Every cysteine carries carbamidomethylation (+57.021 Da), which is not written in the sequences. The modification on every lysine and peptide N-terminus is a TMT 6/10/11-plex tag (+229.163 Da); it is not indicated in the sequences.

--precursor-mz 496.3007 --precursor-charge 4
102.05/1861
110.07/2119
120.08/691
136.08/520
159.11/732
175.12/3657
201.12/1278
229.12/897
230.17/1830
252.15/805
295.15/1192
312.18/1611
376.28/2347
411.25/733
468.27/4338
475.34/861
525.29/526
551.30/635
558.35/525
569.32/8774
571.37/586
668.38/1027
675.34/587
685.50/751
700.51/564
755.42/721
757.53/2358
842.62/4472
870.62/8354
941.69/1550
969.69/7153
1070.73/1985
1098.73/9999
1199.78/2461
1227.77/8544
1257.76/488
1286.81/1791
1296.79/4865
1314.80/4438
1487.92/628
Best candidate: IKGIVEESVTGVHR
Confidence: 99%
Mods: only the fixed ones | Molecular formula: C82[13C]8H154N22[15N]2O25 | Calculated mass: 1981.1726 Da | Bonds covered: 12 of 13 | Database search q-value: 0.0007 | Order not fixed by the main ion series: I1-K2
Assigned peaks: Imm-E = 102.05 | Imm-H = 110.07 | y1 = 175.12 | int VT = 201.12 | int VE = 229.12 | cleaved tag = 230.17 | y2-NH3 = 295.15 | y2 = 312.18 | y3 = 411.25 | y4 = 468.27 | y5-H2O = 551.30 | y5 = 569.32 | y6 = 668.38 | b2 = 700.51 | y7 = 755.42 | b3 = 757.53 | a4 = 842.62 | b4 = 870.62 | a5 = 941.69 | b5 = 969.69 | a6 = 1070.73 | b6 = 1098.73 | a7 = 1199.78 | b7 = 1227.77 | a8 = 1286.81 | b8-H2O = 1296.79 | b8 = 1314.80

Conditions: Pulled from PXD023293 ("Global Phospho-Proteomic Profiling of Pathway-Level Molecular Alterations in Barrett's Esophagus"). Organism of origin: Homo sapiens. The sample: material: esophageal biopsy; multiplexed: Barrett's esophagus, paired adjacent normal and non-Barrett's control biopsies. enzyme=trypsin. Tandem mass spectra were obtained on Q Exactive HF-X. Fragment peaks have been charge-reduced to 1+ wherever their charge could be determined.